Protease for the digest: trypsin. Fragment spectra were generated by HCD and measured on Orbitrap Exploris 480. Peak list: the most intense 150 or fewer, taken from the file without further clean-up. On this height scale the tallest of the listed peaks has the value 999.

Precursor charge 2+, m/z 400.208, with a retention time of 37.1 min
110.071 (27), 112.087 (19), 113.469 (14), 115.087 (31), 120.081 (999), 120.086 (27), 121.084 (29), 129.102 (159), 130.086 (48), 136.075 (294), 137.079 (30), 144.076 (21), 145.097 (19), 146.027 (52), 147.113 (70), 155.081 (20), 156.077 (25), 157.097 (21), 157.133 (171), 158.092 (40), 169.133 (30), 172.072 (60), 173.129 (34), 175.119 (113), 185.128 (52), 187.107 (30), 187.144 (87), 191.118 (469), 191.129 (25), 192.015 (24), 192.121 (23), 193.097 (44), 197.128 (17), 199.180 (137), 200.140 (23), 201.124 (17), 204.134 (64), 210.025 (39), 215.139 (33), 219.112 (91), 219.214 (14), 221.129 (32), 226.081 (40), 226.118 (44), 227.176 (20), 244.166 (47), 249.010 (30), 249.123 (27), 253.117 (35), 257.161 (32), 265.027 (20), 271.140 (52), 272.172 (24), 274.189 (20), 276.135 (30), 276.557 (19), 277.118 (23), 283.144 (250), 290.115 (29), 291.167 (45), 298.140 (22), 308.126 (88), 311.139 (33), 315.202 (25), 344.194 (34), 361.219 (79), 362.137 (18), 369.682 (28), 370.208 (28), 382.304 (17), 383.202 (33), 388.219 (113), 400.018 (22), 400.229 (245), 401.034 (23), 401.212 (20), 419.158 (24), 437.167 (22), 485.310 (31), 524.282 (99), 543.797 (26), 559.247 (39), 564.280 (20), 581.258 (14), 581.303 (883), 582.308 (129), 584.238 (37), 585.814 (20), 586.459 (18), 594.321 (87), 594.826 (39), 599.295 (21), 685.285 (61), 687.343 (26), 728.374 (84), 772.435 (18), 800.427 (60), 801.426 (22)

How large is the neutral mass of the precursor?
Neutral mass = 2 × (m/z − 1.00728) = 798.401 Da.

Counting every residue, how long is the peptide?
A total of 7 residues.

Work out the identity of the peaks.
y1 +R: 175.12
y2 +V: 274.19
y3 +S: 361.22
y4 +Y: 524.28
y5 +G: 581.30
y6 +F: 728.37
b2 +AF: 219.11
b3 +G: 276.14
y1-NH3: 158.09
y2-NH3: 257.16
y3-NH3: 344.19
y5-NH3: 564.28
a2: 191.12
int. SV: 187.11
int. GYS-H2O: 290.12
int. GYS: 308.13
imm R-NH3: 112.09
imm F: 120.08
imm Y: 136.08
imm F 13C: 121.08
imm Y 13C: 137.08
a2 13C: 192.12
y5 13C: 582.31

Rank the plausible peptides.
AFGYSVR, probability 0.99